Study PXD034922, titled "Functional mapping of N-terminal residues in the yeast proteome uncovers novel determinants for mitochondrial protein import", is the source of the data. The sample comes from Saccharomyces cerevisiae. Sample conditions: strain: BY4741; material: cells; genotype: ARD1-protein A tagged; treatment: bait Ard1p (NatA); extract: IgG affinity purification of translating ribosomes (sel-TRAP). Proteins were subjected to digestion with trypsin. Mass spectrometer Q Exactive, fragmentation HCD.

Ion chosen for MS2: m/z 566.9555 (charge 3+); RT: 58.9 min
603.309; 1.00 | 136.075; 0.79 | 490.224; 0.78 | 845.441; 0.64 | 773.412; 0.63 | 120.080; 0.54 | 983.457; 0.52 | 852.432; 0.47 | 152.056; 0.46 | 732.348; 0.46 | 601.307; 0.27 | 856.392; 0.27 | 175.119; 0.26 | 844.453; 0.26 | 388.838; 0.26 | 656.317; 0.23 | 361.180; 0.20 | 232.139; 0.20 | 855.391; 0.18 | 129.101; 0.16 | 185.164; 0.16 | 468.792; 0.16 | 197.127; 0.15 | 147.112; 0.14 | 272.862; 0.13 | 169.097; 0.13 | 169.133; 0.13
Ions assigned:
y5	603.309
y4	490.224
y7	773.412
b10	983.457
y1	175.119
y8	844.453
y3	361.180
y2	232.139
b8	855.391
Candidates, best first: {"HLGLM(+15.99)DTAAGILEEGR": 0.98}
Modifications: oxidation on M5
Elemental formula: C71H119N21O25S
Mass error: +2.4 ppm
Matched intensity: 42%
Taxon: Saccharomyces cerevisiae